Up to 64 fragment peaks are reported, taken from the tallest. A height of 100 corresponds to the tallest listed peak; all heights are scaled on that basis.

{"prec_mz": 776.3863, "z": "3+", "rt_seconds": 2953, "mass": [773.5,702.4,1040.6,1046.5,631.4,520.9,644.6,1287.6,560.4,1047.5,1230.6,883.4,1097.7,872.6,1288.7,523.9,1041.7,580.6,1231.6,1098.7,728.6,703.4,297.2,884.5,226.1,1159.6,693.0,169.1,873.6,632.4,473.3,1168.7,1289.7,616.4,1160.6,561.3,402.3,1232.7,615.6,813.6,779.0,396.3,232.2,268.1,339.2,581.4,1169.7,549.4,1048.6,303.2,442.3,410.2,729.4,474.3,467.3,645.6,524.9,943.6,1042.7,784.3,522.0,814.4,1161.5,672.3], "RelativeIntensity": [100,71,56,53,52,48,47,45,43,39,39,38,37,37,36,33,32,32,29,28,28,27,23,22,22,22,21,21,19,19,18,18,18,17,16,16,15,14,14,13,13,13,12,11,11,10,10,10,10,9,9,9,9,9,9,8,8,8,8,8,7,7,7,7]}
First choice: M[Oxidation]GHPESEVYLAGPAVAAASAVAGR [98%]
Error: -0.2 ppm
Matched intensity: 80%
Backbone bonds with an ion: 16 of 23
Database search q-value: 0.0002
Source protein: 3-isopropylmalate dehydratase large subunit (leuC, B8I4G0)
Organism: Ruminiclostridium cellulolyticum
Precursor neutral mass: 2326.137 Da
Peak labels:
m/z 232.2: y(2)
m/z 303.2: y(3)
m/z 402.3: y(4)
m/z 442.3: b(8)(2+)
m/z 473.3: y(5)
m/z 520.9: y(12)(2+)
m/z 523.9: b(9)(2+)
m/z 549.4: y(13)(2+)
m/z 560.4: y(6)
m/z 561.3: y(6) iso1
m/z 580.6: b(10)(2+)
m/z 631.4: y(7)
m/z 632.4: y(7) iso1
m/z 644.6: b(12)(2+)
m/z 693.0: b(13)(2+)
m/z 702.4: y(8)
m/z 703.4: y(8) iso1
m/z 728.6: b(14)(2+)
m/z 773.5: y(9)
m/z 784.3: b(7)
m/z 813.6: b(16)(2+)
m/z 872.6: y(10)
m/z 873.6: y(10) iso1
m/z 883.4: b(8)
m/z 943.6: y(11)
m/z 1040.6: y(12)
m/z 1041.7: y(12) iso1
m/z 1046.5: b(9)
m/z 1047.5: b(9) iso1
m/z 1097.7: y(13)
m/z 1098.7: y(13) iso1
m/z 1159.6: b(10)
m/z 1160.6: b(10) iso1
m/z 1168.7: y(14)
m/z 1169.7: y(14) iso1
m/z 1230.6: b(11)
m/z 1231.6: b(11) iso1
m/z 1287.6: b(12)
m/z 1288.7: b(12) iso1

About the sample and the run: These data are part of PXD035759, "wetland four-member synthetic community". Recorded for this sample: organism: Ruminiclostridium cellulolyticum + Desulfovibrio vulgaris + Methanospirillum hungatei + Methanosaeta concilii; strain: H10 + Hildenborough + JF-1 + GP6; material: cells (quad-culture cell pellet); medium: modified VM medium with 10 g/L cellulose. Proteins were cut into peptides with trypsin. Setup: LTQ Orbitrap Elite, HCD. Fragment masses are of low resolution, good to about 0.5 m/z.